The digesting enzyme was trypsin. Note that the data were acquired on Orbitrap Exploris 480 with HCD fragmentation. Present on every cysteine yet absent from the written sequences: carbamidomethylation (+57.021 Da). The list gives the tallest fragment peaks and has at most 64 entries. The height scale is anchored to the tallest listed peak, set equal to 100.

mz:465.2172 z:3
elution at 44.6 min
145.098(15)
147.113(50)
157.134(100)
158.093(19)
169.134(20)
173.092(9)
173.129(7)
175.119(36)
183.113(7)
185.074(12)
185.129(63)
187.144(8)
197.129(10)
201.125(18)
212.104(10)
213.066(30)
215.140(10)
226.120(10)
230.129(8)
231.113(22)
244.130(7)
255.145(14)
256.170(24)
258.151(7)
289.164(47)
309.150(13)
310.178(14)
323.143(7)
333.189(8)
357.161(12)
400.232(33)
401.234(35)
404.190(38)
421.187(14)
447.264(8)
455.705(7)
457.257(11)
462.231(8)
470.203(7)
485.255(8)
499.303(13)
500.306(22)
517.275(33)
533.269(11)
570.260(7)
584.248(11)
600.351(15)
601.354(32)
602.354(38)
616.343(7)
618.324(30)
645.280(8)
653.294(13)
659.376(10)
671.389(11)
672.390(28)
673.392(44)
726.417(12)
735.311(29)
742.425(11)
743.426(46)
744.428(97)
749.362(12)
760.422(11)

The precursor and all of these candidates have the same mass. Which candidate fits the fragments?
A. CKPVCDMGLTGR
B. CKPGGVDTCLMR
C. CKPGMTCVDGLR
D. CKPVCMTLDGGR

D: CKPVCMTLDGGR. The b and y ions that match come to 6 for A, 1 for B, 1 for C and 9 for D.

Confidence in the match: almost certain
Peak labels: 158.093 is y(1)-NH3 | 175.119 is y(1) | 289.164 is y(3) | 323.143 is b(5)^2 | 404.190 is y(4) | 457.257 is a(4) | 485.255 is b(4) | 517.275 is y(5) | 618.324 is y(6) | 645.280 is b(5) | 749.362 is y(7)
Probable co-eluting peptide: ALAATVGAPR/2 at m/z 463.77, with 185.129 is b(2) | 400.232 is y(4) | 499.303 is y(5) | 600.351 is y(6) | 671.389 is y(7) | 742.425 is y(8)